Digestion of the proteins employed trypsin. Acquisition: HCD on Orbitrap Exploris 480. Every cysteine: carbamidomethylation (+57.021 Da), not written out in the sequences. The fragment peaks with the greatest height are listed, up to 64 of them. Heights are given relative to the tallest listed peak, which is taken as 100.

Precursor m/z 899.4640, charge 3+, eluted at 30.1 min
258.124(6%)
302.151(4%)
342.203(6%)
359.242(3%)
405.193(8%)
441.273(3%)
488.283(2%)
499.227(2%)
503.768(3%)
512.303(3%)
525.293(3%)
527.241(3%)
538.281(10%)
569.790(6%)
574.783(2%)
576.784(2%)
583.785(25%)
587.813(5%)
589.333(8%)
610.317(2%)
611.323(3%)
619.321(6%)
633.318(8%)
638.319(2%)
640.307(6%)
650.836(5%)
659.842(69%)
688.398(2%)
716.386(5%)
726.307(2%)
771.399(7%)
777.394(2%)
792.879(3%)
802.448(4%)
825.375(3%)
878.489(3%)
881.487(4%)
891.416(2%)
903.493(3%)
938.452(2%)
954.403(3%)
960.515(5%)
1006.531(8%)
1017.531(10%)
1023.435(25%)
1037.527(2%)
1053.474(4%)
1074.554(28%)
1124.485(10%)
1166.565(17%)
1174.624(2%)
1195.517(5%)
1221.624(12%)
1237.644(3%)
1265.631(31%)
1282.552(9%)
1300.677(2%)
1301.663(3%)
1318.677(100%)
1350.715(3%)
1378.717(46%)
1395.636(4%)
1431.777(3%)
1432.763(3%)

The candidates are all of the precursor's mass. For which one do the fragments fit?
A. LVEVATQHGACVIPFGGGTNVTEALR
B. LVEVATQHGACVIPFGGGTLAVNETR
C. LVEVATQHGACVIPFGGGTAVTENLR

Answer: A (LVEVATQHGACVIPFGGGTNVTEALR).

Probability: 0.99
Explained peaks: 359.242 -> y3+ +ALR; 488.283 -> y4+ +E; 589.333 -> y5+ +T; 688.398 -> y6+ +V; 802.448 -> y7+ +N; 903.493 -> y8+ +T; 960.515 -> y9+ +G; 1017.531 -> y10+ +G; 1074.554 -> y11+ +G; 1221.624 -> y12+ +F; 611.323 -> y12++; 1318.677 -> y13+ +P; 659.842 -> y13++; 1431.777 -> y14+ +I; 716.386 -> y14++; 342.203 -> b3+ +LVE; 441.273 -> b4+ +V; 512.303 -> b5+ +A; 1006.531 -> b10+; 503.768 -> b10++; 1166.565 -> b11+ +C; 583.785 -> b11++; 1265.631 -> b12+ +V; 633.318 -> b12++; 1378.717 -> b13+ +I; 1300.677 -> y13-H2O+; 1301.663 -> y13-NH3+; 650.836 -> y13-H2O++; 574.783 -> b11-H2O++; 1237.644 -> a12+; 1350.715 -> a13+; 302.151 -> int PFG
Likely interfering peptide: AWFLSATPSVCTGCSR/2 at m/z 900.41, with 258.124 -> b2+; 405.193 -> b3+; 777.394 -> b7+; 1023.435 -> y9+; 1124.485 -> y10+; 1195.517 -> y11+; 1282.552 -> y12+; 1395.636 -> y13+